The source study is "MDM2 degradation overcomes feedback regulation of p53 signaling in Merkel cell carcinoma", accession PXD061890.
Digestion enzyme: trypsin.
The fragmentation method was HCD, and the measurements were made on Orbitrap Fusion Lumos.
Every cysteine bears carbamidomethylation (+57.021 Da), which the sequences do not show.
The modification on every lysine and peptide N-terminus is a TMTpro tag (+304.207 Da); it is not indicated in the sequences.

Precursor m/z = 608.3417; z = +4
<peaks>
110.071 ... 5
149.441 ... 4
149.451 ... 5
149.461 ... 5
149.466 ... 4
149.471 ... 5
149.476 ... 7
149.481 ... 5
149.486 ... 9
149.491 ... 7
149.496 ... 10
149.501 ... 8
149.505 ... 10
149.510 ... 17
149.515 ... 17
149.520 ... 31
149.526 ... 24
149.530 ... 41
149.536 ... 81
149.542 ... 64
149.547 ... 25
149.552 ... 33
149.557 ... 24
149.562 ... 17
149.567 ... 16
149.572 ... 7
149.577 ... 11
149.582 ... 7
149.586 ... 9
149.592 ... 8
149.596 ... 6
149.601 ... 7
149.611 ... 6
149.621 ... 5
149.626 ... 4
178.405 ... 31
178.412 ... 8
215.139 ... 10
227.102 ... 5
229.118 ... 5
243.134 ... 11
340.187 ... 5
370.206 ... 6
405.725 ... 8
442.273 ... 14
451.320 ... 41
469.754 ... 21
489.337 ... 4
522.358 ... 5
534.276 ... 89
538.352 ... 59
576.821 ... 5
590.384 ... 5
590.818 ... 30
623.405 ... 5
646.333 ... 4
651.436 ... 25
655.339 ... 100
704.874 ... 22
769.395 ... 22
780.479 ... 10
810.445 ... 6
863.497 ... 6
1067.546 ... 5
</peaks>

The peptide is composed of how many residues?
The peptide is 16 residues long.

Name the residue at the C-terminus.
Lysine, symbol K.

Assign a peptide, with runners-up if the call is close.
HPEAAQEIEVELELSK - 99%

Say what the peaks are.
451.320 y1, 538.352 y2, 651.436 y3, 780.479 y4, 442.273 b1, 370.206 b4 2+, 810.445 b5, 405.725 b5 2+, 469.754 b6 2+, 1067.546 b7, 534.276 b7 2+, 590.818 b8 2+, 655.339 b9 2+, 704.874 b10 2+, 769.395 b11 2+, 646.333 b9-H2O 2+, 215.139 internal-EI-CO, 227.102 internal-PE, 229.118 internal-EV, 243.134 internal-EI, 110.071 imm H